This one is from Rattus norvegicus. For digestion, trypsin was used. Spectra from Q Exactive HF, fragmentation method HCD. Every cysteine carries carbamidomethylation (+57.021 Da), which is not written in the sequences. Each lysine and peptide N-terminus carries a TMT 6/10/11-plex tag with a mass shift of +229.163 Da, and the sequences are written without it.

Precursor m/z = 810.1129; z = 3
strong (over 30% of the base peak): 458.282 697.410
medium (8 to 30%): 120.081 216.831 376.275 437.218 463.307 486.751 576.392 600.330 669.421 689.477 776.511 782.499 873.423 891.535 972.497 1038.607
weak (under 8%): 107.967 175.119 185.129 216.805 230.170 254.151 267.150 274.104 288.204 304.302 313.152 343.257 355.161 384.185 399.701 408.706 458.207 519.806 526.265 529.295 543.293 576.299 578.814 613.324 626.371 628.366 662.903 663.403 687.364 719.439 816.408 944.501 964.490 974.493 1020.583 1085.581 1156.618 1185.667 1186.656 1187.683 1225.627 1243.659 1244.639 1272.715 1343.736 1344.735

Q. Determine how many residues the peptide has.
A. 19 amino acid residues.

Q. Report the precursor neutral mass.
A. A neutral mass of 2427.317 Da follows from (m/z − 1.00728) × 3.

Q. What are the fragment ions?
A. y1 +K at 376.275, y2 +S at 463.307, y3 +L at 576.392, y4 +L at 689.477, y5 +S at 776.511, y6 +N(+0.98) at 891.535, y7 +F at 1038.607, y7 2+ at 519.806, y8 +F at 1185.667, y9 +S at 1272.715, y10 +A at 1343.736, b3 +NNA at 529.295, b4 +A at 600.330, b5 +S at 687.364, b6 +E at 816.408, b7 +G at 873.423, b8 +V at 972.497, b9 +L at 1085.581, b10 +A at 1156.618, b11 +S at 1243.659, y7-H2O at 1020.583, b11-H2O at 1225.627, a8 at 944.501, int LA at 185.129, int SEG at 274.104, imm F at 120.081, tag ion at 230.170, y10 iso1 at 1344.735

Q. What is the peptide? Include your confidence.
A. NNAASEGVLASFFN(+0.98)SLLSK (99%)